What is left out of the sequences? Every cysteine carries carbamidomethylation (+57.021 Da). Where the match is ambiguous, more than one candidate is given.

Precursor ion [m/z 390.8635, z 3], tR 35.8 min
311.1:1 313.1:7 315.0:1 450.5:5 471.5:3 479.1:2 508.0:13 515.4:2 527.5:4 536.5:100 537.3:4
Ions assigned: 450.5 = y9++; 508.0 = y10++; 527.5 = y11-H2O++; 536.5 = y11++
Peptide candidates:
#1 VGDSHN[Deamidated]GGISVK | favoured, 70%

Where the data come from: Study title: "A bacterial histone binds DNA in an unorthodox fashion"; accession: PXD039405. Sample conditions: organism: Bdellovibrio bacteriovorus; material: cells; extract: sucrose gradient top fraction (soluble cytosolic proteins); method: LTQ Orbitrap Velos, CID, 120 min stepped gradient. Protein digestion was performed with trypsin. Precursors were fragmented using CID. Fragment m/z values are accurate only to about 0.5.